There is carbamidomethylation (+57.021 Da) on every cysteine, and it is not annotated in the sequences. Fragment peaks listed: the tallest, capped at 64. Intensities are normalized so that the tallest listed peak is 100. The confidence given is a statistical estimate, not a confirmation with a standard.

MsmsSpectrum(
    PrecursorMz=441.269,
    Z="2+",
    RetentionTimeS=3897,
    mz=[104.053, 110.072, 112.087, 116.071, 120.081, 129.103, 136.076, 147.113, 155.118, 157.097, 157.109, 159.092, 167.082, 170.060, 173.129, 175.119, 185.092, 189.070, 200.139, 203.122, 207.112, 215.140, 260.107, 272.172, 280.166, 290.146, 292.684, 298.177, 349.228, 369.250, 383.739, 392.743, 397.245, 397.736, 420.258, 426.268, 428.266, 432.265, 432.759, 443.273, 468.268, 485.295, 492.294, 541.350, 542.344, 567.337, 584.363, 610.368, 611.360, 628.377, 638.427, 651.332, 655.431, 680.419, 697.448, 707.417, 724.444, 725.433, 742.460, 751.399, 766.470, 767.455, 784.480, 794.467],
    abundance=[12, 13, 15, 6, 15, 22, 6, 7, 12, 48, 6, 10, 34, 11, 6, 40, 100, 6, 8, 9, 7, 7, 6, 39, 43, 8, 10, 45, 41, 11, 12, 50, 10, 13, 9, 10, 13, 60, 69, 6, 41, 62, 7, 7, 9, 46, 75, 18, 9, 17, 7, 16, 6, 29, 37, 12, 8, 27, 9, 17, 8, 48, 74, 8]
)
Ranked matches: {"RPVPEKR": "60%", "RVPPTVGR": "5%"}
Different peptides fit this precursor.
Marked peaks for the first candidate: 112.09: imm(R-NH3) | 157.11: y1-H2O | 175.12: y1 | 432.27: y3 | 432.76: prec-NH3^2 | 610.37: y5-H2O | 611.36: y5-NH3 | 628.38: y5 | 707.42: b6 | 725.43: y6

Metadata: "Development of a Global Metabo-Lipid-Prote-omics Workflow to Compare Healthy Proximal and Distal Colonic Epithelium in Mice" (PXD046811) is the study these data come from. Origin (species): Mus musculus. Conditions of this sample: genotype: wild type; health: healthy. The digesting enzyme was trypsin. Precursors were fragmented using HCD; instrument: Q Exactive HF-X.